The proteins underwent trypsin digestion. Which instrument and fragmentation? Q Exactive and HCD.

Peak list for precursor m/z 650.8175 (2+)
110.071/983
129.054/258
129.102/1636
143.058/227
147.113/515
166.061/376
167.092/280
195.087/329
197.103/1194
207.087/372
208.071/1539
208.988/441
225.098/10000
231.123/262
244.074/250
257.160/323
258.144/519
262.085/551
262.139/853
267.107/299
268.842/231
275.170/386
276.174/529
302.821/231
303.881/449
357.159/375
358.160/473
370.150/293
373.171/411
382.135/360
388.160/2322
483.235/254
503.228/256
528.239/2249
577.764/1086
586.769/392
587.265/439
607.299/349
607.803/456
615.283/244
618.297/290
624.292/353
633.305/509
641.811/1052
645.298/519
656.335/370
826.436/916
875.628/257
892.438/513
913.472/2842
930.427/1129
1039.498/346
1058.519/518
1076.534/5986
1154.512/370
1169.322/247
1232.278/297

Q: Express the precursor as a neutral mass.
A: 1299.620 Da, which is the difference m/z − 1.00728 multiplied by 2.

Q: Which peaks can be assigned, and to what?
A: y(1) 147.113, y(2) 262.139, y(4) 528.239, y(5) 656.335, y(7) 826.436, y(8) 913.472, y(9) 1076.534, y(10)^2+ 607.299, b(2) 225.098, b(3) 388.160, b(6) 645.298, b(9) 1039.498, b(10) 1154.512, b(10)^2+ 577.764, y(1)-H2O 129.102, y(3)-H2O 373.171, y(9)-H2O 1058.519, b(2)-H2O 207.087, b(3)-H2O 370.150, b(8)-H2O 892.438, a(2) 197.103, p-H2O^2+ 641.811, internal SGL 258.144, internal HE 267.107, internal HED 382.135, immonium H 110.071, y(10)^2+ isotope 607.803

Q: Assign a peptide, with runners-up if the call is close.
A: SHYSGLKHEDK
Confidence in the match: 99%